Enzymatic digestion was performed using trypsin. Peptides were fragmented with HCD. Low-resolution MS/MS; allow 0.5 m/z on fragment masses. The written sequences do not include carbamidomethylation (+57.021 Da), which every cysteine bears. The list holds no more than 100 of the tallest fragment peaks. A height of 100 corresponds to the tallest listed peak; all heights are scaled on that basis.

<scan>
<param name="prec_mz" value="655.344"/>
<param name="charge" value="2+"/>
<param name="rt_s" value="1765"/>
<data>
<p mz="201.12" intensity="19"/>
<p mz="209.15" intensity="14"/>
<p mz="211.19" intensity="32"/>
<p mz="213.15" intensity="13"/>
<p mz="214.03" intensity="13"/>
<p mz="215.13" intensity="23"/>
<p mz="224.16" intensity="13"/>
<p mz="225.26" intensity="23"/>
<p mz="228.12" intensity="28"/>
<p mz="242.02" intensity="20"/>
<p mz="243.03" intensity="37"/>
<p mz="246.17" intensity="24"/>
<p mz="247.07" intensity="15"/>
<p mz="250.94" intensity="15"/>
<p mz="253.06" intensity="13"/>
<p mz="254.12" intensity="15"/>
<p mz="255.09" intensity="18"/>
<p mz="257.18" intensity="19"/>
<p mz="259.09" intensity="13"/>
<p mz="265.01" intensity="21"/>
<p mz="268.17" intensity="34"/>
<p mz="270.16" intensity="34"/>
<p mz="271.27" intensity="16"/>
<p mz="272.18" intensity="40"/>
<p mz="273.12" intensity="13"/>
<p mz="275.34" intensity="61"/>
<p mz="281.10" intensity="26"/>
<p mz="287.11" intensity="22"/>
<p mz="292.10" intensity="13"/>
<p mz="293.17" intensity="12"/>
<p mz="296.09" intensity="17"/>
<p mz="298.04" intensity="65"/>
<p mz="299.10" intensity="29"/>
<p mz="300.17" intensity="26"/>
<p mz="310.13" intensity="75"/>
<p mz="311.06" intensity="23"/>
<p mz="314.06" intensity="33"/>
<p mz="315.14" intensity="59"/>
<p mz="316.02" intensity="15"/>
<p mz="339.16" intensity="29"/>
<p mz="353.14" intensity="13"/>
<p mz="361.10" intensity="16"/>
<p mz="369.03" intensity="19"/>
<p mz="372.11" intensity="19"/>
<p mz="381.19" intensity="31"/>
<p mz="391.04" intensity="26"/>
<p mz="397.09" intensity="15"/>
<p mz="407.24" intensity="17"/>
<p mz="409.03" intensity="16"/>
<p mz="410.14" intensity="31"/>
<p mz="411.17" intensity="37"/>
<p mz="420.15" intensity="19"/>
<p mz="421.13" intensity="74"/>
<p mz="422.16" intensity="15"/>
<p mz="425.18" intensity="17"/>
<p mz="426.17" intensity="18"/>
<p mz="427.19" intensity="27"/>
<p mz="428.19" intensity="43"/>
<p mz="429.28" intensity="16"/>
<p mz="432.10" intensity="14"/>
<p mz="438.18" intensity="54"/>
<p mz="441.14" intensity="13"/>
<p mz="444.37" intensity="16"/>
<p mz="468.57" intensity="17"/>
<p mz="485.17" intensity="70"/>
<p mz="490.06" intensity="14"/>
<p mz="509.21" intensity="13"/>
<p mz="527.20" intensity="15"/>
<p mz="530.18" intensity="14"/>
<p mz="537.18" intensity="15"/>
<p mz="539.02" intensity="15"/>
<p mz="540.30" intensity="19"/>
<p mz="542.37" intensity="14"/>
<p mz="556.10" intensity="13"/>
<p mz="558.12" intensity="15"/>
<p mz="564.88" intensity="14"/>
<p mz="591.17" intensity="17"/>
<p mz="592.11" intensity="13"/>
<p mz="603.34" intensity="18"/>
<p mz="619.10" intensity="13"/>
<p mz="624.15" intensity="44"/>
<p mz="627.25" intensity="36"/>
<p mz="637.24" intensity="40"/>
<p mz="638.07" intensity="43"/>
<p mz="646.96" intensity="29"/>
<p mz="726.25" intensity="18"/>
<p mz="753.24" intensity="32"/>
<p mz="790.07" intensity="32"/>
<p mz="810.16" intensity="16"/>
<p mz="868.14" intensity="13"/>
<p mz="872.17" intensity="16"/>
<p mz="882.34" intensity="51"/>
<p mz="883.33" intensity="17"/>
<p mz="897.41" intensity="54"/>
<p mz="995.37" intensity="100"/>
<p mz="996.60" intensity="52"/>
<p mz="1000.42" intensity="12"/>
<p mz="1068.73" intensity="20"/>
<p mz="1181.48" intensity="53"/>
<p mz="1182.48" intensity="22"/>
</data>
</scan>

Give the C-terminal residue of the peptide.
Lysine, symbol K.

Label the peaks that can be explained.
a2 287.11; y2-H2O 292.10; b2-NH3 298.04; y2 310.13; b2 315.14; b3-H2O 410.14; b3-NH3 411.17; y3-H2O 420.15; b3 428.19; b3 isotope 429.28; y3 438.18; y4 537.18; b4-NH3 540.30; y5 624.15; y6 753.24; y7 882.34; y7 isotope 883.33; y8 995.37; b8 1000.42; y9 1181.48; y9 isotope 1182.48

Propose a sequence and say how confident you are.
{"KWLEESVQYK": "99%"}